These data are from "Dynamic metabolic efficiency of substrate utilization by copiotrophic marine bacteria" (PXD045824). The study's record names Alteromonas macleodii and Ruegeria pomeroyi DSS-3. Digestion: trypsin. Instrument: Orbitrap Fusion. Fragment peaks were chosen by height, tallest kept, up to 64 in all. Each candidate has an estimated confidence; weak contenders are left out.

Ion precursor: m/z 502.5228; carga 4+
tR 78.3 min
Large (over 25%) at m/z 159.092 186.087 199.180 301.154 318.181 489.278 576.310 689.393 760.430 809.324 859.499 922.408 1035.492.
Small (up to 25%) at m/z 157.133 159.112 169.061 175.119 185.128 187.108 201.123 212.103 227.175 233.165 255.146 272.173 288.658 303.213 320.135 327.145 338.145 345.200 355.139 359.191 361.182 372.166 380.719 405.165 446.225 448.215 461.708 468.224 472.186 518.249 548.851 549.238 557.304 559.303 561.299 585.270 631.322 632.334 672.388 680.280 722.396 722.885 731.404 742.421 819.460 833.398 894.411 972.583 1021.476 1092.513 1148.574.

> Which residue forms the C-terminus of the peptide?
K (lysine).

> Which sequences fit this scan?
LIAEHPNMEIVALSGERK
Match probability: 99%
Lower-ranked matches: none

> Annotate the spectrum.
ion	m/z
y2	303.21
y4	489.28
y5	576.31
y5++	288.66
y6	689.39
y6++	345.20
y7	760.43
y7++	380.72
y8	859.50
y9	972.58
b2	227.18
b9	1035.49
b9++	518.25
b10	1148.57
y7-H2O	742.42
a2	199.18
AEH-H2O internal	320.14
AEH internal	338.15
PNME internal	472.19
PNMEI internal	585.27
Probably co-isolated: SVFIISPDK (2+, m/z 503.28): b2 187.11, y3 359.19, y4 446.23, y6 672.39, y7 819.46